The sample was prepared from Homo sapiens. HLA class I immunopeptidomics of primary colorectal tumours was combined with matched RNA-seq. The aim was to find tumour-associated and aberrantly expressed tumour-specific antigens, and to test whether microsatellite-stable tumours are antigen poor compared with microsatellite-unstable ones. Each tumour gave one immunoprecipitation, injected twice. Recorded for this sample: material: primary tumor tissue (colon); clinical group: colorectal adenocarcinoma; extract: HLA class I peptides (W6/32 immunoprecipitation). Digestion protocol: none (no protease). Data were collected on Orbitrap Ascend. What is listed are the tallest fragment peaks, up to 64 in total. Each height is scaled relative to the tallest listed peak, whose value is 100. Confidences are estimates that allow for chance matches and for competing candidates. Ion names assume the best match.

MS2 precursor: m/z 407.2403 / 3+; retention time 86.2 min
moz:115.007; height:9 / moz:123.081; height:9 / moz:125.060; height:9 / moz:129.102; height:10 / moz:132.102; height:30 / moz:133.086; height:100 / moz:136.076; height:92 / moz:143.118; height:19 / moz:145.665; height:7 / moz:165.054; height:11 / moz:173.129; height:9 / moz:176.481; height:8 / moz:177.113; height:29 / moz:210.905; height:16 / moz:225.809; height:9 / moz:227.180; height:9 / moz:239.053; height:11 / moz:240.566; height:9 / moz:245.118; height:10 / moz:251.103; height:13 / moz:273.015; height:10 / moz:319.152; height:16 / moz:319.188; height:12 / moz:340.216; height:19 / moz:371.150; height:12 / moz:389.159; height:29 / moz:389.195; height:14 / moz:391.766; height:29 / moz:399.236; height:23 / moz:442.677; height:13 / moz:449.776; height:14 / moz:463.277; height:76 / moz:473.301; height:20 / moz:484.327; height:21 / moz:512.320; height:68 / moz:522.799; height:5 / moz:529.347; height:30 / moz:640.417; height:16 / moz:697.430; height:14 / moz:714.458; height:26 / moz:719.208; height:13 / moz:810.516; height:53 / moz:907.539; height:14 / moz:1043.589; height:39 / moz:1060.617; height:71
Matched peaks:
m/z 132.102: y1
m/z 399.236: b3
m/z 512.320: b4
m/z 640.417: b5
m/z 697.430: b6
m/z 810.516: b7
m/z 463.277: b8^2
m/z 340.216: b6-H2O^2
m/z 907.539: b8-H2O
m/z 484.327: a4
m/z 136.076: imm. Y
Sequences that fit:
1. REILKGLDYL	high, 99%
Formula: C56H94N14O16 | Calculated mass: 1218.6972 Da | Error: +1.5 ppm | Precursor neutral mass: 1218.699 Da | Order not fixed by the main ion series: R1-I3